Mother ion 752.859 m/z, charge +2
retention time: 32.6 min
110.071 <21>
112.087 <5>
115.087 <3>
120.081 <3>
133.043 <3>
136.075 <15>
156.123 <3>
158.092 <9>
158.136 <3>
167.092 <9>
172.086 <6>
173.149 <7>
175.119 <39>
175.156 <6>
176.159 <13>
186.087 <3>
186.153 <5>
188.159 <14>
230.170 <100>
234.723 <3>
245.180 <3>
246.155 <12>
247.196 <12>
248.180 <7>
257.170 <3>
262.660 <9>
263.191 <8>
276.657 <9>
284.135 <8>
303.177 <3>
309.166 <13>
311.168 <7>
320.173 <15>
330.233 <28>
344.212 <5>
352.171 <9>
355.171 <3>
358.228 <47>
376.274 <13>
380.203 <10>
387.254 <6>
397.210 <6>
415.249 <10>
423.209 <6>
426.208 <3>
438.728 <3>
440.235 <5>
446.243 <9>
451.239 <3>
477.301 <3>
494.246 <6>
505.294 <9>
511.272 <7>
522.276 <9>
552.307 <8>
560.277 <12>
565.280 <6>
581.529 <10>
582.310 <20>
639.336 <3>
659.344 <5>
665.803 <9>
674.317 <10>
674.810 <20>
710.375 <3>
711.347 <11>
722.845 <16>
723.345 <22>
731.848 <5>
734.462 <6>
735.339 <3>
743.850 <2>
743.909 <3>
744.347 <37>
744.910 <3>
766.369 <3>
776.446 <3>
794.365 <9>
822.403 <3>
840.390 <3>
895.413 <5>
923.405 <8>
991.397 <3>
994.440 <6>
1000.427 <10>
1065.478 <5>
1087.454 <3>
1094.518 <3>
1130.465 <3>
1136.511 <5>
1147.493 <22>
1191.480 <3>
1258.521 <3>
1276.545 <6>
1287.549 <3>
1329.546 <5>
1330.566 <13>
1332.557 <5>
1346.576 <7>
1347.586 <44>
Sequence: [+229.1629]-QFC[+57.0215]EEAAAH[+57.0215]R, 0.90
Modified residues: a TMT 6/10/11-plex tag on the N-terminus, carbamidomethylation on C3 and carbamidomethylation on H9 | Elemental formula: C60[13C]4H98N19[15N]O20S | Measured neutral mass: 1503.703 Da
What each peak is: 175.119: y1; 440.235: y3; 511.272: y4; 582.310: y5; 711.347: y6; 840.390: y7; 1000.427: y8; 1147.493: y9; 358.228: b1; 505.294: b2; 794.365: b4; 923.405: b5; 994.440: b6; 1065.478: b7; 1136.511: b8; 665.803: b9^2; 158.092: y1-NH3; 352.171: y2-NH3; 423.209: y3-NH3; 494.246: y4-NH3; 565.280: y5-NH3; 1130.465: y9-NH3; 330.233: a1; 477.301: a2; 766.369: a4; 895.413: a5; 743.850: p-H2O^2; 744.347: p-NH3^2; 110.071: imm(H); 112.087: imm(R-NH3); 120.081: imm(F); 133.043: imm(C(cam)); 230.170: tag ion

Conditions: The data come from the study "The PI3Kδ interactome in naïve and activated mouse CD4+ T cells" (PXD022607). Taxonomy: Mus musculus. The sample: material: CD4+ T cell blasts; extract: streptavidin affinity purification; mixed: p110δ-AviTag vs control pull-down, unstimulated vs TCR-stimulated. The enzyme used for digestion was trypsin. The mass spectrometer used was Q Exactive Plus, with HCD as the fragmentation method.